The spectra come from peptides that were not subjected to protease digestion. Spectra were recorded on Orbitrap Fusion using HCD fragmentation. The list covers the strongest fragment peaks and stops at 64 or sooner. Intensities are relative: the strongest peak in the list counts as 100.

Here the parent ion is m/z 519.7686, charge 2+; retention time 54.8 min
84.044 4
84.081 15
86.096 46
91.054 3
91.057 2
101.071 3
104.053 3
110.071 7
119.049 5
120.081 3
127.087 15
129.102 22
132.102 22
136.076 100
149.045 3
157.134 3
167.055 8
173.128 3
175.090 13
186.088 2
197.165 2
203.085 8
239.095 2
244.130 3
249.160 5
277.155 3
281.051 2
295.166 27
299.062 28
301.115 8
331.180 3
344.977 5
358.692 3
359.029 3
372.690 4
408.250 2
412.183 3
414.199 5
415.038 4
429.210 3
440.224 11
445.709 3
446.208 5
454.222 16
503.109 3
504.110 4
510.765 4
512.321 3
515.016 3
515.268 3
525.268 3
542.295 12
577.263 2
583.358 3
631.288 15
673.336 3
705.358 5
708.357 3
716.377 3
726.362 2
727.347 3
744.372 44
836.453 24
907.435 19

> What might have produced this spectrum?
- AMKDGQLYL | 99%

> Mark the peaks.
immonium Y at 136.076 | immonium L/I at 86.096 | b7 at 744.372 | y2 at 295.166 | y7 at 836.453 | y1 at 132.102 | b8 at 907.435 | b8²⁺ at 454.222 | immonium K-NH3 at 84.081 | b6 at 631.288 | a2 at 175.090 | int(DGQ) at 301.115 | b2 at 203.085 | b4 at 446.208 | int(DGQL) at 414.199 | immonium Q-NH3 at 84.044 | p-H2O²⁺ at 510.765 | b7²⁺ at 372.690 | b3 at 331.180 | y2-H2O at 277.155 | immonium Q at 101.071 | int(KDGQ) at 429.210 | y6 at 708.357 | b7-NH3 at 727.347 | immonium M at 104.053 | b8-NH3²⁺ at 445.709 | a7 at 716.377 | int(KD) at 244.130 | int(GQ) at 186.088 | y3 at 408.250 | b7-H2O at 726.362

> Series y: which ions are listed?
y1, y2, y3, y6 and y7.